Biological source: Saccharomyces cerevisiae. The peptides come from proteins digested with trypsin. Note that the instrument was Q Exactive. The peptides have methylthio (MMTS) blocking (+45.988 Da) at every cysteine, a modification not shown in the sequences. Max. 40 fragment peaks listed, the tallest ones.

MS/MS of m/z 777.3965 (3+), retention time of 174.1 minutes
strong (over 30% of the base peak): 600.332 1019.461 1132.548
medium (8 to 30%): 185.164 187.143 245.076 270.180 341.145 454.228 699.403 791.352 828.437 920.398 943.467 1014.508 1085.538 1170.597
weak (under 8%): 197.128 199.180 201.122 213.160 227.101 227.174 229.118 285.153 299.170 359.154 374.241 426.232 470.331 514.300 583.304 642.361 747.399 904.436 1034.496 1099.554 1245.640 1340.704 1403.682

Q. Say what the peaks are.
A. 374.241 y3 +NIK, 600.332 y5 +PE, 699.403 y6 +V, 828.437 y7 +E, 943.467 y8 +D, 1014.508 y9 +A, 1085.538 y10 +A, 197.128 b2 +VP, 514.300 b5 +GFL, 642.361 b7 +GA, 791.352 b8 +C, 904.436 b9 +L, 1019.461 b10 +D, 1132.548 b11 +I, 1245.640 b12 +I, 583.304 y5-NH3, 199.180 int II-CO, 201.122 int LD-CO, 227.101 int PE, 227.174 int II, 229.118 int LD, 245.076 int DE, 341.145 int PEN, 454.228 int PENI

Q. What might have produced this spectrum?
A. VPGFLGACLDIIAADEVPENIK - high

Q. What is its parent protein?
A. Nonsense-mediated mRNA decay protein 5 (NMD5, P46970), residues 34 to 55.

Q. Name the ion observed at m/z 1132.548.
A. m/z 1132.548: b11, the first 11 residues (VPGFLGACLDI), charge 1+.

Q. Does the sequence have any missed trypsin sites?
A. No.

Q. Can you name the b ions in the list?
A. b2, b5, b7, b8, b9, b10, b11 and b12.